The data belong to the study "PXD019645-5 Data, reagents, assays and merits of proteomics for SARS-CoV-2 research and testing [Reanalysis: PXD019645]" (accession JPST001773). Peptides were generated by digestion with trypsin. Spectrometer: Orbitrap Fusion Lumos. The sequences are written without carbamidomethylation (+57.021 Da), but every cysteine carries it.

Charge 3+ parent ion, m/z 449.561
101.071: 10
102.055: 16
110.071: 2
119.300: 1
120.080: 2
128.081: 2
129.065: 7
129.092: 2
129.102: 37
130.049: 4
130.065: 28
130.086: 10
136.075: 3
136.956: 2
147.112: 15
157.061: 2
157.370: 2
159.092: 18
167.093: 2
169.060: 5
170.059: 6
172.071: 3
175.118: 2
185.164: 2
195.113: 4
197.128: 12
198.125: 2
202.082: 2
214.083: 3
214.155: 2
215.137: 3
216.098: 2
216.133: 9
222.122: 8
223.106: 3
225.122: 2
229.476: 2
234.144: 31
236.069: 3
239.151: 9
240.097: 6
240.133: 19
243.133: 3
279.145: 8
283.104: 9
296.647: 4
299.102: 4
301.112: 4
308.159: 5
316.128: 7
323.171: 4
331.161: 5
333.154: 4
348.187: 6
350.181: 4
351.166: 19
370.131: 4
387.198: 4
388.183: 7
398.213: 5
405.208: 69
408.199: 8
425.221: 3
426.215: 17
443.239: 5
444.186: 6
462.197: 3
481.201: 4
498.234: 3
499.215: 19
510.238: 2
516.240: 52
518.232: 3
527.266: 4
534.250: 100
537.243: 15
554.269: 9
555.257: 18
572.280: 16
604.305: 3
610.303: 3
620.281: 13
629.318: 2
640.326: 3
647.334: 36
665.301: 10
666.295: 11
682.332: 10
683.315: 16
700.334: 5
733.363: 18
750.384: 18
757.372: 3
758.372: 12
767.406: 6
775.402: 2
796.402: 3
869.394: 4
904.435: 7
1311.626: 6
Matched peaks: 147.112: y1, 234.144: y2, 348.187: y3, 405.208: y4, 534.250: y5, 647.334: y6, 904.435: y8, 443.239: b3, 222.122: b3^2+, 572.280: b4, 700.334: b5, 129.102: y1-H2O, 130.086: y1-NH3, 216.133: y2-H2O, 331.161: y3-NH3, 387.198: y4-H2O, 388.183: y4-NH3, 516.240: y5-H2O, 629.318: y6-H2O, 758.372: y7-NH3, 537.243: y9-NH3^2+, 239.151: b2-H2O, 240.133: b2-NH3, 120.080: b2-H2O^2+, 426.215: b3-NH3, 554.269: b4-H2O, 555.257: b4-NH3, 682.332: b5-H2O, 683.315: b5-NH3, 796.402: b6-NH3, 398.213: b6-H2O^2+, 101.071: a1, 172.071: internal GN, 202.082: internal NS, 215.137: internal IE-CO, 225.122: internal IE-H2O, 243.133: internal IE, 283.104: internal EGN-H2O, 301.112: internal EGN, 316.128: internal WE, 444.186: internal WEQ, 102.055: E immonium, 159.092: W immonium
Top hit: QKWEQIEGNSK
Conf.: high
Molecular formula: C58H91N17O20; Cleavages seen: 8 of 10; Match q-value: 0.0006